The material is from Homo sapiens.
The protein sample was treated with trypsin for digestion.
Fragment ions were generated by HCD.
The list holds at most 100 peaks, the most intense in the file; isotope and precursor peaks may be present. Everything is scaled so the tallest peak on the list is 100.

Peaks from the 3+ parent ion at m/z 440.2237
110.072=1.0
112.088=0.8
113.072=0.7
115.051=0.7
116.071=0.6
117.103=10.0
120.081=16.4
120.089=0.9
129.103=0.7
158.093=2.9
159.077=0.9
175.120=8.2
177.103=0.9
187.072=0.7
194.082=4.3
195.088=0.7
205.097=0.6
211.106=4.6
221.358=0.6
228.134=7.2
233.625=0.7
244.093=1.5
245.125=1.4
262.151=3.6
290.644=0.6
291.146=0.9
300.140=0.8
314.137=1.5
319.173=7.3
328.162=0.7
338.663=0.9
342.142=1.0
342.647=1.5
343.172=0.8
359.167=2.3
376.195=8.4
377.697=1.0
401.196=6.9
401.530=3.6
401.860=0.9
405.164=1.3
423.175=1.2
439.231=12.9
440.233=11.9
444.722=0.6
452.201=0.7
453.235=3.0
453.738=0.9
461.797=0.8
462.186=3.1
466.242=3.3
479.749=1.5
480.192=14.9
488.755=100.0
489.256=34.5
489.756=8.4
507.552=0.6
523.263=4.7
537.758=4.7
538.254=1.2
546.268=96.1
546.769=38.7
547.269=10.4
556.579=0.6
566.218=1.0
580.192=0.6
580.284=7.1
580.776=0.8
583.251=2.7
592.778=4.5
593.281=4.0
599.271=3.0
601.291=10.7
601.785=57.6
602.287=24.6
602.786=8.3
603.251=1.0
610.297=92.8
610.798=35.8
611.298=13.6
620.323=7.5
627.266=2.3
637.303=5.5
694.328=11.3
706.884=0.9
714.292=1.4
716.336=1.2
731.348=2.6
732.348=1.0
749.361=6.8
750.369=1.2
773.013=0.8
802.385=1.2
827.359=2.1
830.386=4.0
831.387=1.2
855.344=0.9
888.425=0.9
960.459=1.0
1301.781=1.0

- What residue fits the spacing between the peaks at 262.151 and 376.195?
  The gap comes to 114.044. The residue that fits is asparagine (N), residue mass 114.043.

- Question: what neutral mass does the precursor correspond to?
  Neutral mass = 3 × (m/z − 1.00728) = 1317.649 Da.

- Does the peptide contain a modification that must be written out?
  No modification to report.

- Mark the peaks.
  [(175.120, "y1"), (262.151, "y2"), (376.195, "y3"), (620.323, "y5"), (749.361, "y6"), (453.235, "y7^2+"), (488.755, "y8^2+"), (546.268, "y9^2+"), (610.297, "y10^2+"), (228.134, "b2"), (830.386, "b7"), (158.093, "y1-17"), (245.125, "y2-17"), (359.167, "y3-17"), (731.348, "y6-18"), (444.722, "y7-17^2+"), (479.749, "y8-18^2+"), (537.758, "y9-17^2+"), (601.291, "y10-18^2+"), (601.785, "y10-17^2+"), (211.106, "b2-17"), (802.385, "a7"), (159.077, "DA-28 internal"), (187.072, "DA internal"), (244.093, "QD internal"), (343.172, "DAR internal"), (112.088, "Imm-R-17"), (453.738, "y7^2+ iso1"), (489.256, "y8^2+ iso1"), (489.756, "y8^2+ iso2"), (538.254, "y9-17^2+ iso1"), (546.769, "y9^2+ iso1"), (547.269, "y9^2+ iso2"), (602.287, "y10-17^2+ iso1"), (602.786, "y10-17^2+ iso2"), (610.798, "y10^2+ iso1"), (611.298, "y10^2+ iso2"), (732.348, "y6-18 iso1"), (750.369, "y6 iso1"), (831.387, "b7 iso1")]

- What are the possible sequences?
  VQDAREMLNSR
Est. probability: 0.99
Could also be: n/a